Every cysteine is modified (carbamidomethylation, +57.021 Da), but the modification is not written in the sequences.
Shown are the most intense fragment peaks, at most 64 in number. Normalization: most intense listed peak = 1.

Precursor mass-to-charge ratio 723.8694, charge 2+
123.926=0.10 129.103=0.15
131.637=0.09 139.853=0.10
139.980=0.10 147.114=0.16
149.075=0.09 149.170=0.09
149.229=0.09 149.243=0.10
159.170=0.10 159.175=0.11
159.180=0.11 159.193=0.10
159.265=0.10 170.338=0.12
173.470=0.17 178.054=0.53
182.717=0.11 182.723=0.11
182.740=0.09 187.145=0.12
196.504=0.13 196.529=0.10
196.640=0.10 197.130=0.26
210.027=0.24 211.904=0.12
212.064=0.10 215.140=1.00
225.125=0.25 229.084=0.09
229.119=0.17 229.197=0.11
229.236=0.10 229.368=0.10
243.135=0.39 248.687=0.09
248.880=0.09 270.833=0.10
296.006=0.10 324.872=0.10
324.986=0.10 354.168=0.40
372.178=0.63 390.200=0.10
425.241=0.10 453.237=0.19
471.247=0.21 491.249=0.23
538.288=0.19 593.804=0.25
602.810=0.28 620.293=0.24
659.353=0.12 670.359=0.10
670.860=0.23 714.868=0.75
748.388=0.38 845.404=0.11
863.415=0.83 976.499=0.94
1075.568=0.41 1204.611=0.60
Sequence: EIEVIDKETNEK - high
Modified residues: none
Chemical formula: C61H103N15O25
Error: -0.5 ppm
Explained intensity: 64%
Bond coverage: 10 of 11
Organism: Kuenenia stuttgartiensis
Observed mass: 1445.724 Da
Residues the ladder does not order: N10-E11
Fragment assignments: y1+ +K = 147.11, y3+ +NE = 390.20, y4+ +T = 491.25, y5+ +E = 620.29, y6+ +K = 748.39, y7+ +D = 863.42, y8+ +I = 976.50, y9+ +V = 1075.57, y9++ = 538.29, y10+ +E = 1204.61, y10++ = 602.81, y11++ +I = 659.35, b2+ +EI = 243.14, b3+ +E = 372.18, b4+ +V = 471.25, y1-H2O+ = 129.10, y7-H2O+ = 845.40, y10-H2O++ = 593.80, b2-H2O+ = 225.13, b3-H2O+ = 354.17, b4-H2O+ = 453.24, a2+ = 215.14, p-H2O++ = 714.87, internal EV = 229.12

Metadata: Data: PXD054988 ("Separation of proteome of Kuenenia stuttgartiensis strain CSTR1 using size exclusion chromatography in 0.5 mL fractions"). Organism: Candidatus Kuenenia stuttgartensis. Cell extract of the anammox bacterium Kuenenia stuttgartiensis strain CSTR1 was separated by size exclusion chromatography into 0.5 mL fractions. Each fraction and the crude extract were analysed by shotgun proteomics to map protein elution profiles. Digestion enzyme: trypsin. These are HCD spectra acquired on Orbitrap Fusion.